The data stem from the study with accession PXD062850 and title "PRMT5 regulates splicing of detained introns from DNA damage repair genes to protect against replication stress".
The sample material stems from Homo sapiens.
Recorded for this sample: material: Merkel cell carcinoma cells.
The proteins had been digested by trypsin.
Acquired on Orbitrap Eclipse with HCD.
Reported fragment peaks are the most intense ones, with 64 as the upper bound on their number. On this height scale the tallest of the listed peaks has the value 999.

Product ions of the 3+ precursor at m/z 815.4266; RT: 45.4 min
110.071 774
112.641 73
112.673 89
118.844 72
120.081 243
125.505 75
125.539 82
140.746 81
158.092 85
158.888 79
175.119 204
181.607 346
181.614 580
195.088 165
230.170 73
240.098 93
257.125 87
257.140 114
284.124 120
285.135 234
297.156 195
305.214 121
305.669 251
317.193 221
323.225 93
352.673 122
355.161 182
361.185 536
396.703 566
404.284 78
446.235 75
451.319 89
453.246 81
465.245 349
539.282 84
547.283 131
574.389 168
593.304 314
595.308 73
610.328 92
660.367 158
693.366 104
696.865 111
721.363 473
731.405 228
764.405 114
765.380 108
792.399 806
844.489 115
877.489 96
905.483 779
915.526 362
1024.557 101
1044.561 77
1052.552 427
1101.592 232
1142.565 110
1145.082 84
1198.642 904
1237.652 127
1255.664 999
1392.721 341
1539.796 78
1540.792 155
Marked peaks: y13 1255.664, y12 1198.642, b4 792.399, b5 905.483, imm(H) 110.071, b3 721.363, b6 1052.552, y9 915.526, b1 465.245, y14 1392.721, b2 593.304, imm(F) 120.081, internal-FH 285.135, y11 1101.592, y7 731.405, y3 317.193, y1 175.119, internal-PGEA 355.161, internal-HG 195.088, y6 660.367, y5 547.283, y13-H2O 1237.652, intact tag 305.214, internal-PGE 284.124, y8 844.489, internal-FH-CO 257.140, a4 764.405, y14++ 696.865, b11++ 765.380, a3 693.366, a6 1024.557, a5 877.489, internal-QQ 257.125, y1-NH3 158.092, internal-PGEALA 539.282, y15 1539.796, y10 1044.561, y4 446.235, b7++ 595.308
Match: [TMTpro]-C[Carbamidomethyl]QQALFHGPGEALALTEAAR [very strong]
PTMs: a TMTpro tag on the N-terminus and carbamidomethylation on C1; From protein: 40-kDa huntingtin-associated protein (F8A1, P23610); Residues: 76-95; Measured neutral mass: 2443.258 Da